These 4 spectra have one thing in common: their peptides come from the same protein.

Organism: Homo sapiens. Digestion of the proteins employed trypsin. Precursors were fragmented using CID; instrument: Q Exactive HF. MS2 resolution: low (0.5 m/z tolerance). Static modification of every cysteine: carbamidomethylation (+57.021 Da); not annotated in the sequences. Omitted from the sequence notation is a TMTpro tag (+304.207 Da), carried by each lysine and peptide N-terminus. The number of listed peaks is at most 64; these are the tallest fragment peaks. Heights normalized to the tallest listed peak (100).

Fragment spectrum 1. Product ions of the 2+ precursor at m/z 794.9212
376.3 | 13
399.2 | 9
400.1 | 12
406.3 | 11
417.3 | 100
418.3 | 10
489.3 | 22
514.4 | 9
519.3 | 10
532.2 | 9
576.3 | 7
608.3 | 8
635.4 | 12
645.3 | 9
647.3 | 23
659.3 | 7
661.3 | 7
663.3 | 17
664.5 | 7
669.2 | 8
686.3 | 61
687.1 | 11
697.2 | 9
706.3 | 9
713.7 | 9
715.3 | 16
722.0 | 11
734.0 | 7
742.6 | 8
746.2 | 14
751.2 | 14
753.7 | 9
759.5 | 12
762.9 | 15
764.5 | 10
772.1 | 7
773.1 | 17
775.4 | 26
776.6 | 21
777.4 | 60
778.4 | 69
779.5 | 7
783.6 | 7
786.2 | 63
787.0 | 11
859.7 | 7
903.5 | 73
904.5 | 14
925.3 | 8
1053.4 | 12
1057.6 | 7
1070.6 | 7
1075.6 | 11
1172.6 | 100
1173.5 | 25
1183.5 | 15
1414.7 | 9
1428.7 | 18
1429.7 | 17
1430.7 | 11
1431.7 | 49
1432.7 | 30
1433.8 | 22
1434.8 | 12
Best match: TLQQQPGDQNR
ID confidence: confident, 99%
Assignments: 417.3: y(3); 532.2: y(4); 686.3: y(6); 1070.6: y(9); 1183.5: y(10); 406.3: b(1); 519.3: b(2); 647.3: b(3); 775.4: b(4); 903.5: b(5); 1057.6: b(7); 1172.6: b(8); 1414.7: b(10); 399.2: y(3)-H2O; 400.1: y(3)-NH3; 669.2: y(6)-NH3; 925.3: y(8)-NH3; 1053.4: y(9)-NH3; 786.2: precursor-H2O++; 418.3: y(3) M+1; 687.1: y(6) M+1; 904.5: b(5) M+1; 1173.5: b(8) M+1

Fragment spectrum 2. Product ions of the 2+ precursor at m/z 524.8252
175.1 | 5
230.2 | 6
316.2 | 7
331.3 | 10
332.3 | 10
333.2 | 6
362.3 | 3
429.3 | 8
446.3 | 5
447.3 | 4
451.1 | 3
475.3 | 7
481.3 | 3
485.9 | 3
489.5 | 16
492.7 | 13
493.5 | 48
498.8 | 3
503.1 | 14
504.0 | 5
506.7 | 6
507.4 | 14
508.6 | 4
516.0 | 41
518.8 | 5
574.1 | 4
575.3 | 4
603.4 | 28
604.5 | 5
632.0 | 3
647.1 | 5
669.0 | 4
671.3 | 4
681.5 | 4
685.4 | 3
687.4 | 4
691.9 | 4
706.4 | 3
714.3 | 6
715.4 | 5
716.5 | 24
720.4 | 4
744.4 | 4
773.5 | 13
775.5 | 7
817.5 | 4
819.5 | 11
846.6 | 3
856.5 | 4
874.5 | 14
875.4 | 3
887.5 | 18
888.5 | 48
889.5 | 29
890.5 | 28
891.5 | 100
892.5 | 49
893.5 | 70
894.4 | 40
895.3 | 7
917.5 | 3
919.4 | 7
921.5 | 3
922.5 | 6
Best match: GLQIGTR
ID confidence: confident, 99%
Assignments: 175.1: y(1); 333.2: y(3); 446.3: y(4); 687.4: y(6); 362.3: b(1); 475.3: b(2); 603.4: b(3); 716.5: b(4); 773.5: b(5); 874.5: b(6); 316.2: y(3)-NH3; 429.3: y(4)-NH3; 856.5: b(6)-H2O; 516.0: precursor-H2O++; 604.5: b(3) M+1; 875.4: b(6) M+1

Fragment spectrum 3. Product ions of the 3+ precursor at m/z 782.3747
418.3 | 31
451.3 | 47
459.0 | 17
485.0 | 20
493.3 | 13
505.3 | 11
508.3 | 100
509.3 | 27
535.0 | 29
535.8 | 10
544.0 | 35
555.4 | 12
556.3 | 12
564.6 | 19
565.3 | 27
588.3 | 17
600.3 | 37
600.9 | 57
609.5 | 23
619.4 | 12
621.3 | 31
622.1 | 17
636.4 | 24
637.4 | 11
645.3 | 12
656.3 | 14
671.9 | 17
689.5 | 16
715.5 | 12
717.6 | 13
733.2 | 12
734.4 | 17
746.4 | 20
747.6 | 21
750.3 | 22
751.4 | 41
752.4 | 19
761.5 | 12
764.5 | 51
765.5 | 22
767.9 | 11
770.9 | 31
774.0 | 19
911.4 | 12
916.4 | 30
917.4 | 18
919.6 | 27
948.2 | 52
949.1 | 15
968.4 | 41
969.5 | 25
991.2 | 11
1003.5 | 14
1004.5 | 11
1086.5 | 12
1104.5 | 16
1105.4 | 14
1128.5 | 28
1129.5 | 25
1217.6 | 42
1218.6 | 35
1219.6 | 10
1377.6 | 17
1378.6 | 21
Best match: SYTMESTLCGCDQGK
ID confidence: confident, 99%
Assignments: 451.3: y(1); 508.3: y(2); 636.4: y(3); 751.4: y(4); 911.4: y(5); 968.4: y(6); 485.0: y(6)++; 1128.5: y(7); 621.3: y(8)++; 671.9: y(9)++; 715.5: y(10)++; 555.4: b(2); 656.3: b(3); 916.4: b(5); 1003.5: b(6); 1104.5: b(7); 1217.6: b(8); 609.5: b(8)++; 1377.6: b(9); 689.5: b(9)++; 919.6: b(13)++; 948.2: b(14)++; 619.4: y(3)-NH3; 734.4: y(4)-NH3; 1086.5: b(7)-H2O; 544.0: b(7)-H2O++; 600.3: b(8)-H2O++; 509.3: y(2) M+1; 637.4: y(3) M+1; 752.4: y(4) M+1; 917.4: b(5) M+1; 969.5: y(6) M+1; 1004.5: b(6) M+1; 1105.4: b(7) M+1; 1129.5: y(7) M+1; 1218.6: b(8) M+1

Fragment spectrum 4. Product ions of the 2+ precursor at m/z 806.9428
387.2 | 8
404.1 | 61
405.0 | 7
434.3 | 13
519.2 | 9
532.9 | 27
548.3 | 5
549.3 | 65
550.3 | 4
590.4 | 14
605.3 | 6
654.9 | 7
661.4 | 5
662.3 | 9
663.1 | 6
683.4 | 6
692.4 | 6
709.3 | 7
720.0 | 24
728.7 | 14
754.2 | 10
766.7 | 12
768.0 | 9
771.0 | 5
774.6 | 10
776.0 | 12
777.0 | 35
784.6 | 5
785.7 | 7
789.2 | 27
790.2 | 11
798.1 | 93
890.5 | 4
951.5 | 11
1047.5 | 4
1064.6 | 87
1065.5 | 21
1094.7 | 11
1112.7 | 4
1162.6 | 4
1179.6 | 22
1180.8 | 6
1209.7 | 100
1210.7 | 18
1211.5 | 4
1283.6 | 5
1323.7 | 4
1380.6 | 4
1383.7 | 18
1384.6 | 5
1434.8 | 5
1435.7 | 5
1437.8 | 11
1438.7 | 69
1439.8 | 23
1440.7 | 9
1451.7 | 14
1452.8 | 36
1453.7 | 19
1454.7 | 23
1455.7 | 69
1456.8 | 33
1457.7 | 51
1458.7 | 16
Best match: EDIKDNDR
ID confidence: confident, 99%
Assignments: 404.1: y(3); 519.2: y(4); 951.5: y(5); 1064.6: y(6); 532.9: y(6)++; 1179.6: y(7); 590.4: y(7)++; 434.3: b(1); 549.3: b(2); 662.3: b(3); 1094.7: b(4); 1209.7: b(5); 605.3: b(5)++; 1323.7: b(6); 1438.7: b(7); 720.0: b(7)++; 387.2: y(3)-NH3; 1047.5: y(6)-NH3; 1162.6: y(7)-NH3; 798.1: precursor-H2O++; 405.0: y(3) M+1; 550.3: b(2) M+1; 1065.5: y(6) M+1; 1210.7: b(5) M+1; 1439.8: b(7) M+1

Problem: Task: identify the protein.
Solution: Cytosolic carboxypeptidase 1 (AGTPBP1, Q9UPW5).

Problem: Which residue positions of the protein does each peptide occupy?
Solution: EDIKDNDR (500-507), TLQQQPGDQNR (508-518), SYTMESTLCGCDQGK (1098-1112), GLQIGTR (1115-1121).

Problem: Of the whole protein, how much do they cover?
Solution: The covered part amounts to 41 of 1226 residues (3%).